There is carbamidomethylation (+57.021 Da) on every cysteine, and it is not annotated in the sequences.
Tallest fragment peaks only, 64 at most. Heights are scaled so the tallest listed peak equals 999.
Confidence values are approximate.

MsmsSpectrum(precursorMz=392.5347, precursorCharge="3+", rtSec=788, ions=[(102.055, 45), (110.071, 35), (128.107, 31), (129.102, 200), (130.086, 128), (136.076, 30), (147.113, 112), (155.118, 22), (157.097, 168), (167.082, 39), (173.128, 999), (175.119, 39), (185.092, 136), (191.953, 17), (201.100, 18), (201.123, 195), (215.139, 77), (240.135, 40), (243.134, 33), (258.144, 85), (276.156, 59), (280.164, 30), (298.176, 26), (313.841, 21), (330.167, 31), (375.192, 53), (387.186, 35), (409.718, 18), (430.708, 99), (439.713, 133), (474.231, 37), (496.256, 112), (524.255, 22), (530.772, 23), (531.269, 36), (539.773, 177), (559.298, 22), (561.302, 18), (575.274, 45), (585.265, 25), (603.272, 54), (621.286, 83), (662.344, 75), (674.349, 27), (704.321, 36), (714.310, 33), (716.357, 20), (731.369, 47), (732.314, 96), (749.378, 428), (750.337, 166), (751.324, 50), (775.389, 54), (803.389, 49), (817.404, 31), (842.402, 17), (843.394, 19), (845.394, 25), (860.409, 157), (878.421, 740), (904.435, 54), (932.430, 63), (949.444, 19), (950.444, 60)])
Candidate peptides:
* PSIESTREEK: 0.99
Molecular formula: C48H82N14O20 | Calculated monoisotopic mass: 1174.5830 Da | Matched intensity: 77% | Backbone bonds with an ion: 8 of 9 | Neutral mass: 1174.582 Da
Assignments:
| m/z | ion |
|---|---|
| 102.055 | immonium E |
| 129.102 | y1-H2O |
| 130.086 | y1-NH3 |
| 147.113 | y1 |
| 157.097 | a2 |
| 167.082 | b2-H2O |
| 173.128 | SI-CO internal |
| 185.092 | b2 |
| 201.123 | SI internal |
| 215.139 | IE-CO internal |
| 243.134 | IE internal |
| 258.144 | y2-H2O |
| 276.156 | y2 |
| 280.164 | b3-H2O |
| 298.176 | b3 |
| 330.167 | SIE internal |
| 375.192 | y6^2 |
| 387.186 | y3-H2O |
| 430.708 | y7-H2O^2 |
| 439.713 | y7^2 |
| 474.231 | ESTR internal |
| 496.256 | y8^2 |
| 530.772 | y9-H2O^2 |
| 539.773 | y9^2 |
| 561.302 | y4 |
| 662.344 | y5 |
| 731.369 | y6-H2O |
| 749.378 | y6 |
| 860.409 | y7-H2O |
| 878.421 | y7 |

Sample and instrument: The sample: run type: standard. Method used for fragmentation: HCD. Material: synthetic peptides.